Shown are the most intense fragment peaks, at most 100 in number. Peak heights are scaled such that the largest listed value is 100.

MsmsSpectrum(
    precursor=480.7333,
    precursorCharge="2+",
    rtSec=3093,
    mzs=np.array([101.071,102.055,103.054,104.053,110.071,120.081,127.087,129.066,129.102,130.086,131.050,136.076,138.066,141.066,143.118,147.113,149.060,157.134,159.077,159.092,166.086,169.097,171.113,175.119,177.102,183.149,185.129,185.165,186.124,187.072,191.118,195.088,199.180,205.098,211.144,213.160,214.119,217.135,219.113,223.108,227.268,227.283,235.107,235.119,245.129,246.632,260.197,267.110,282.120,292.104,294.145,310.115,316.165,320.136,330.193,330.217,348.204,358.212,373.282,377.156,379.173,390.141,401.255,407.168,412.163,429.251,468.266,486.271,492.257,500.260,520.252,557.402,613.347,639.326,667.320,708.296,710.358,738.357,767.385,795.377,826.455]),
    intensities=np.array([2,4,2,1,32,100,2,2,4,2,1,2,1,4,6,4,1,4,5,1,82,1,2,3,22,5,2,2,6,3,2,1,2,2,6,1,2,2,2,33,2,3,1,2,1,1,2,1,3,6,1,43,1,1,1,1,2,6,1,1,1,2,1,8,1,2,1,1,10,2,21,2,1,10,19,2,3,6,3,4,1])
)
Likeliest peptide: DGHPLFAGF
Chance of being right: 99%
Chemical formula: C46H61N11O12
Calculated mass: 959.4501 Da
Intensity explained: 77%
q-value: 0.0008
Termini: one end was not made by the enzyme
Stretches of unproven order: D1-H3
Peak labels: y1 166.086, y2 223.108, y3 294.145, b3 310.115, b4 407.168, b5 520.252, b6 667.320, b7 738.357, b8 795.377, y2-H2O 205.098, b3-H2O 292.104, a3 282.120, a4 379.173, a5 492.257, a6 639.326, a7 710.358, a8 767.385, int AG-CO 101.071, int AG 129.066, int PL-CO 183.149, int FA-CO 191.118, int GH 195.088, int PL 211.144, int FA 219.113, int HP 235.119, int HPL 348.204, int PLF 358.212, int PLFA 429.251, int PLFAG 486.271, immonium H 110.071, immonium F 120.081

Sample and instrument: Proteins were proteolysed with trypsin. Frag. method: HCD.